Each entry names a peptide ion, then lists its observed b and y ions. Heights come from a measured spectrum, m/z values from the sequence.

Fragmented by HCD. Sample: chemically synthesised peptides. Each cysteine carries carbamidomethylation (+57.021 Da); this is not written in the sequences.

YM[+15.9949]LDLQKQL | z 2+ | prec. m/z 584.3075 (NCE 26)
132.102	7	y1
260.160	20	y2
311.106	77	b2
388.255	31	y3
424.190	18	b3
454.731	4	b7^2
502.776	6	y8^2
516.314	15	y4
518.760	42	b8^2
539.217	24	b4
629.398	17	y5
652.301	16	b5
744.425	34	y6
780.360	29	b6
857.509	100	y7
908.455	28	b7
1004.544	11	y8
1036.513	11	b8

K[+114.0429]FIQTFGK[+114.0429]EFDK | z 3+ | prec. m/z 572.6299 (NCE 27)
147.113	12	y1
262.140	10	y2
316.182	5	b4^2
366.706	5	b5^2
390.214	14	b2
390.698	7	y5^2
409.208	11	y3
419.209	16	y6^2
492.743	22	y7^2
503.298	23	b3
538.251	17	y4
543.267	10	y8^2
589.819	3	b8^2
607.296	5	y9^2
631.356	24	b4
654.341	2	b9^2
663.838	7	y10^2
732.404	44	b5
737.372	4	y11^2
780.389	17	y5
785.388	6	b11^2
837.410	100	y6
879.472	7	b6
936.494	2	b7
984.479	30	y7
1085.526	20	y8
1213.585	3	y9

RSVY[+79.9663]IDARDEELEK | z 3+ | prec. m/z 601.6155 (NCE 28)
147.113	10	y1
276.155	4	y2
389.239	4	y3
495.249	100	y8^2
521.247	1	b8^2
578.761	2	b9^2
586.238	1	b4
643.282	3	b10^2
647.325	1	y5
699.323	1	b5
707.804	18	b11^2
764.346	20	b12^2
780.353	2	y12^2
814.349	41	b6
823.869	3	y13^2
828.867	37	b13^2